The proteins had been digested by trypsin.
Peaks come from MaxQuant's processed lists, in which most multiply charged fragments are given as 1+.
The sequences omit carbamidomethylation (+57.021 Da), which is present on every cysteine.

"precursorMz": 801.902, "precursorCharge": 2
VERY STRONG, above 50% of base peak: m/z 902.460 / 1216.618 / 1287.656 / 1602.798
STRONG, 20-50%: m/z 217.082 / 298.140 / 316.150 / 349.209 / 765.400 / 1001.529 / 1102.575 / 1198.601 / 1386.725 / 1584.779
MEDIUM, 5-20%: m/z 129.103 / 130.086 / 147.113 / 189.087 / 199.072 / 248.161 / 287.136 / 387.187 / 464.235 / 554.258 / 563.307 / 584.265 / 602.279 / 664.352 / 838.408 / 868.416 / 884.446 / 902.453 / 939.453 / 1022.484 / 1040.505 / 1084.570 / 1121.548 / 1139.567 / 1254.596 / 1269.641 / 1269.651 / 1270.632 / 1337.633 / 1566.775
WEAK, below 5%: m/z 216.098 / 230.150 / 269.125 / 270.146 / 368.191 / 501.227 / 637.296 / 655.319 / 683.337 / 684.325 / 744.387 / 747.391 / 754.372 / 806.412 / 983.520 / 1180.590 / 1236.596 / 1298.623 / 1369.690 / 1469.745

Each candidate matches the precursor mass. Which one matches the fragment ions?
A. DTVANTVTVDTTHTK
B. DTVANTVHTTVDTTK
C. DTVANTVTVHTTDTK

B, peptide DTVANTVHTTVDTTK. How many b and y ions match? 14 for A, 24 for B and 16 for C.

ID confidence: firm, 99%
Ion assignments: 147.113 = y1+, 248.161 = y2+, 349.209 = y3+, 464.235 = y4+, 563.307 = y5+, 664.352 = y6+, 765.400 = y7+, 902.460 = y8+, 1001.529 = y9+, 1102.575 = y10+, 1216.618 = y11+, 1287.656 = y12+, 1386.725 = y13+, 744.387 = y14++, 217.082 = b2+, 316.150 = b3+, 387.187 = b4+, 501.227 = b5+, 602.279 = b6+, 838.408 = b8+, 939.453 = b9+, 1040.505 = b10+, 1139.567 = b11+, 1254.596 = b12+, 129.103 = y1-H2O+, 130.086 = y1-NH3+, 230.150 = y2-H2O+, 747.391 = y7-H2O+, 884.446 = y8-H2O+, 983.520 = y9-H2O+, 1084.570 = y10-H2O+, 1198.601 = y11-H2O+, 1269.641 = y12-H2O+, 1270.632 = y12-NH3+, 1369.690 = y13-NH3+, 199.072 = b2-H2O+, 298.140 = b3-H2O+, 584.265 = b6-H2O+, 683.337 = b7-H2O+, 684.325 = b7-NH3+, 1022.484 = b10-H2O+, 1236.596 = b12-H2O+, 1337.633 = b13-H2O+, 189.087 = a2+, 1602.798 = p+, 216.098 = int(NT), 269.125 = int(ANT-H2O), 287.136 = int(ANT)